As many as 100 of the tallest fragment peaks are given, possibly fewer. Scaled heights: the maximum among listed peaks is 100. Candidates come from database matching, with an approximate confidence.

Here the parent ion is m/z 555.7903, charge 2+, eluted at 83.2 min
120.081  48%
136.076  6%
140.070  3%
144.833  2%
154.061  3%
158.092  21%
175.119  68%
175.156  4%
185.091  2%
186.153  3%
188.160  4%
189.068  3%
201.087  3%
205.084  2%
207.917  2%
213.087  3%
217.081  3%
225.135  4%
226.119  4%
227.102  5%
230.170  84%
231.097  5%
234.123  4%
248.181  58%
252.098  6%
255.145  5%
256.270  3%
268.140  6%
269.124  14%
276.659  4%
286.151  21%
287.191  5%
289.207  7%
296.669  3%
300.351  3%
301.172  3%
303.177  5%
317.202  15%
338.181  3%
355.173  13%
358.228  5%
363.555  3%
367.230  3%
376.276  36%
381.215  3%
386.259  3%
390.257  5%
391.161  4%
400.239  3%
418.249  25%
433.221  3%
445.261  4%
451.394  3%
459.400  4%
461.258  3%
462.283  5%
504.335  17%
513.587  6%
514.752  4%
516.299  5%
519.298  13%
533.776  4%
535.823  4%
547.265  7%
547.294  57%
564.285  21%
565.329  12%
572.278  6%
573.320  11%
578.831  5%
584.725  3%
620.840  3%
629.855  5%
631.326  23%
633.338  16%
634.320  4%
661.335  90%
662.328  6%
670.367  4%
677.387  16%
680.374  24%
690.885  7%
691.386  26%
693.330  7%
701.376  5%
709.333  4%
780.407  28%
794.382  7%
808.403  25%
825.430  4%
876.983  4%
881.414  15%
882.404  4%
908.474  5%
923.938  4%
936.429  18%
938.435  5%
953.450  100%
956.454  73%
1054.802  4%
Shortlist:
- [TMT6plex]-STENFQR, 99%
Modified residues: a TMT 6/10/11-plex tag on the N-terminus; Theoretical neutral mass: 1109.5668 Da; Precursor error: -0.7 ppm; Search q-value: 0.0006; Source protein: Alpha-2-macroglobulin-like protein 1 (A2ML1, A8K2U0); Residues: 1268-1274; Organism: Homo sapiens; Stretches of unproven order: none
Peak annotations: Imm-F at 120.081 | y(1)-17 at 158.092 | y(1) at 175.119 | intact tag at 230.170 | y(2)-17 at 286.151 | a(1) at 289.207 | y(2) at 303.177 | b(1) at 317.202 | a(2) at 390.257 | int ENF at 391.161 | b(2)-18 at 400.239 | b(2) at 418.249 | y(3)-17 at 433.221 | a(3) at 519.298 | y(4)-17 at 547.265 | b(3) at 547.294 | y(4) at 564.285 | a(4) at 633.338 | b(4) at 661.335 | y(5) at 693.330 | a(5) at 780.407 | y(6) at 794.382 | b(5) at 808.403

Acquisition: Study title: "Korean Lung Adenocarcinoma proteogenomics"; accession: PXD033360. This one is from Homo sapiens. Digestion of the proteins employed trypsin. Spectra from Q Exactive, fragmentation method HCD.